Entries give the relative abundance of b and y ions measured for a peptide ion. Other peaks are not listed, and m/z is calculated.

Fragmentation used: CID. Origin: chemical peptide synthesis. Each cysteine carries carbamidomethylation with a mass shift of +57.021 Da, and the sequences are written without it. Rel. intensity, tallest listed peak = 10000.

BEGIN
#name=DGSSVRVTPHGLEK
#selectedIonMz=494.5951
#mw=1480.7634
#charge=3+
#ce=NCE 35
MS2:
| 655.365 | 10000 | "y12++";
| 611.849 | 8872 | "y11++";
| 668.336 | 6040 | "b13++";
| 680.373 | 5660 | "y6+";
| 450.233 | 3020 | "b9++";
| 340.690 | 2265 | "y6++";
| 401.706 | 1887 | "b8++";
| 568.333 | 1887 | "y10++";
| 518.799 | 1510 | "y9++";
| 802.405 | 1510 | "b8+";
| 446.261 | 1321 | "y4+";
| 603.815 | 1132 | "b12++";
| 583.320 | 943 | "y5+";
| 683.875 | 943 | "y13++";
| 173.056 | 755 | "b2+";
| 547.273 | 755 | "b11++";
| 602.289 | 755 | "b6+";
| 260.088 | 566 | "b3+";
| 701.358 | 566 | "b7+";
| 147.113 | 377 | "y1+";
| 292.164 | 377 | "y5++";
| 391.214 | 377 | "y7++";
| 781.420 | 377 | "y7+";
| 301.648 | 189 | "b6++";
| 351.182 | 189 | "b7++";
| 440.748 | 189 | "y8++"
END

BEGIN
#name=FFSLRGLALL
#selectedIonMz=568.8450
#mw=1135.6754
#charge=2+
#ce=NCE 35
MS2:
| 503.298 | 10000 | "b9++";
| 892.504 | 5898 | "b8+";
| 842.546 | 5698 | "y8+";
| 821.467 | 3799 | "b7+";
| 1005.588 | 2500 | "b9+";
| 245.186 | 1600 | "y2+";
| 295.144 | 1400 | "b2+";
| 446.756 | 1200 | "b8++";
| 651.361 | 1200 | "b5+";
| 486.329 | 1000 | "y5+";
| 495.260 | 1000 | "b4+";
| 429.307 | 800 | "y4+";
| 642.430 | 800 | "y6+";
| 316.223 | 600 | "y3+";
| 382.176 | 500 | "b3+";
| 755.514 | 500 | "y7+";
| 421.777 | 300 | "y8++";
| 411.237 | 200 | "b7++";
| 989.614 | 200 | "y9+"
END

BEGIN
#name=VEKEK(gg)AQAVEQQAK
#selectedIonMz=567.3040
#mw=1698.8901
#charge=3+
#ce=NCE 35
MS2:
| 549.301 | 10000 | "b9++";
| 603.310 | 6001 | "y5+";
| 702.378 | 4700 | "y6+";
| 736.397 | 4500 | "y12++";
| 773.415 | 4199 | "y7+";
| 499.767 | 3899 | "b8++";
| 728.394 | 3301 | "b5+";
| 777.400 | 2600 | "b13++";
| 464.248 | 1899 | "b7++";
| 672.349 | 1600 | "y11++";
| 486.256 | 1400 | "b4+";
| 799.431 | 1300 | "b6+";
| 800.918 | 1300 | "y13++";
| 486.759 | 1200 | "y9++";
| 741.881 | 1200 | "b12++";
| 474.267 | 1100 | "y4+";
| 229.118 | 1000 | "b2+";
| 613.822 | 1000 | "b10++";
| 400.219 | 900 | "b6++";
| 357.213 | 700 | "b3+";
| 451.241 | 700 | "y8++";
| 607.828 | 700 | "y10++";
| 677.852 | 700 | "b11++";
| 351.693 | 600 | "y6++";
| 364.701 | 600 | "b5++";
| 218.150 | 500 | "y2+";
| 387.211 | 500 | "y7++";
| 998.527 | 500 | "b8+";
| 243.632 | 400 | "b4++";
| 346.208 | 400 | "y3+";
| 901.474 | 400 | "y8+";
| 972.511 | 400 | "y9+";
| 237.637 | 300 | "y4++";
| 927.489 | 300 | "b7+";
| 1097.595 | 100 | "b9+"
END

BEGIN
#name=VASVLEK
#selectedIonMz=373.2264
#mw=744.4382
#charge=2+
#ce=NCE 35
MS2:
| 575.340 | 10000 | "y5+";
| 171.113 | 2900 | "b2+";
| 646.377 | 2200 | "y6+";
| 389.239 | 500 | "y3+";
| 488.308 | 400 | "y4+";
| 147.113 | 300 | "y1+";
| 258.145 | 300 | "b3+";
| 276.155 | 100 | "y2+";
| 599.340 | 100 | "b6+"
END

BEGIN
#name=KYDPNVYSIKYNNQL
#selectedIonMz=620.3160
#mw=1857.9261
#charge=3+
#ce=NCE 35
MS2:
| 864.423 | 10000 | "b14++";
| 800.394 | 3501 | "b13++";
| 743.372 | 3101 | "b12++";
| 717.357 | 2900 | "b6+";
| 571.796 | 2800 | "y9++";
| 865.923 | 2800 | "y14++";
| 604.819 | 1500 | "b10++";
| 779.405 | 1400 | "y6+";
| 440.714 | 1200 | "b7++";
| 484.230 | 1200 | "b8++";
| 686.351 | 1100 | "b11++";
| 540.772 | 1000 | "b9++";
| 651.310 | 900 | "y5+";
| 359.182 | 800 | "b6++";
| 880.420 | 800 | "b7+";
| 1080.536 | 700 | "b9+";
| 504.245 | 600 | "b4+";
| 979.521 | 600 | "y8+";
| 374.203 | 500 | "y3+";
| 490.264 | 500 | "y8++";
| 967.452 | 500 | "b8+";
| 407.193 | 400 | "b3+";
| 488.246 | 300 | "y4+";
| 726.878 | 300 | "y12++";
| 892.489 | 300 | "y7+";
| 260.160 | 200 | "y2+";
| 446.748 | 200 | "y7++";
| 678.351 | 200 | "y11++";
| 784.391 | 200 | "y13++";
| 1142.584 | 100 | "y9+"
END